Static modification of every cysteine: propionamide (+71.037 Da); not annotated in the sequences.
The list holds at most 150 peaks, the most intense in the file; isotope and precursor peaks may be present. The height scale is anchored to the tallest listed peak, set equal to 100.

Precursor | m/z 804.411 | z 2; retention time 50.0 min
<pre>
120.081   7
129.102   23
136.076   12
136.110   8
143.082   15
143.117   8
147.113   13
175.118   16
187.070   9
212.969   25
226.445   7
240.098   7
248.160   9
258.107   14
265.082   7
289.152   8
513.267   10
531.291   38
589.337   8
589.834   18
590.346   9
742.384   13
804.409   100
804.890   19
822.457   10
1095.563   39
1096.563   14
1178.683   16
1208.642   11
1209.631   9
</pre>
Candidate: AAEQISWYKPWTK (confidence 99%)
Mods: none | Chemical formula: C77H110N18O20 | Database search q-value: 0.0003 | Protein: Acyl-CoA synthetase short-chain family member 3, mitochondrial (ACSS3, A7MB45) | Precursor neutral mass: 1606.807 Da | Order taken from the database: E3-Q4, S6-W7, Y8-K9, P10-W11
Fragment assignments:
ion	m/z
y1-H2O	129.102
Imm-Y	136.076
b2	143.082
y1	147.113
int EQ-H2O	240.098
y2	248.160
int EQ	258.107
b5	513.267
y4	531.291
y6	822.457
y8	1095.563
y8 M+1	1096.563
y9	1208.642

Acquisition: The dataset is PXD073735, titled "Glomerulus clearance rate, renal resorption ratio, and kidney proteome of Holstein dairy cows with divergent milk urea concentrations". The origin of the sample is Bos taurus. Conditions of this sample: strain: German Holstein; material: kidney cortex and medulla; medium: total mixed ration, 15% crude protein. Cleaved with trypsin. The data come from Q Exactive HF.